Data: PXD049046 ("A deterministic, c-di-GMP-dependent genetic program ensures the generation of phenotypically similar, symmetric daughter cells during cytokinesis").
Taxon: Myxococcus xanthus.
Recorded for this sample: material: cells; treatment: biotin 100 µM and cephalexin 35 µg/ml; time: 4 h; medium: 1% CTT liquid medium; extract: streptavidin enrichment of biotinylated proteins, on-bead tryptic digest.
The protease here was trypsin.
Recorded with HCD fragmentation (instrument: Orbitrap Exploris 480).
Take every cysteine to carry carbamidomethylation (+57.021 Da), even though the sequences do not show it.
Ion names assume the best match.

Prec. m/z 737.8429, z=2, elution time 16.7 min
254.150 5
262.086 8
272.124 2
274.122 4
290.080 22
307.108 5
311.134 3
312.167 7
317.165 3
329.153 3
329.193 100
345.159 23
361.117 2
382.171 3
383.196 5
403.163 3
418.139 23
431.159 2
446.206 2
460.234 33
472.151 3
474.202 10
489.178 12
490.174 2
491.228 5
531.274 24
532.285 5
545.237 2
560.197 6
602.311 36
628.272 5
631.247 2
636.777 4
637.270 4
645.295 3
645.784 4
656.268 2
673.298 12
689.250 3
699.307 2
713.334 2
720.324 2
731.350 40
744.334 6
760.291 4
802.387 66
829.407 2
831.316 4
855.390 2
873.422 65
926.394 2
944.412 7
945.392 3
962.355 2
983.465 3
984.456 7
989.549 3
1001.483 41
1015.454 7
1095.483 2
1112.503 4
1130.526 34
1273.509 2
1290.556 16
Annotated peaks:
- y3 +PGR, 329.193
- y4 +M, 460.234
- y5 +A, 531.274
- y6 +A, 602.311
- y7 +E, 731.350
- y8 +A, 802.387
- y9 +A, 873.422
- y10 +Q, 1001.483
- y11 +E, 1130.526
- y12 +C, 1290.556
- y12++, 645.784
- b3 +ALC, 345.159
- b4 +E, 474.202
- b6 +QA, 673.298
- b7 +A, 744.334
- b9 +EA, 944.412
- b10 +A, 1015.454
- y3-NH3, 312.167
- y7-H2O, 713.334
- y10-H2O, 983.465
- y10-NH3, 984.456
- y12-H2O++, 636.777
- y12-NH3++, 637.270
- b6-NH3, 656.268
- a3, 317.165
- a4, 446.206
- internal CE-CO, 262.086
- internal AAE, 272.124
- internal LC, 274.122
- internal CE, 290.080
- internal LCE, 403.163
- internal CEQ, 418.139
- internal CEQA, 489.178
Hits:
1) ALCEQAAEAAMPGR | very high, 99%
Modifications: only the fixed ones
Formula: C59H99N19O21S2
Calculated mass: 1473.6704 Da
Matched intensity: 87%
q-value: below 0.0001
Order not fixed by the main ion series: A1-L2, P12-R14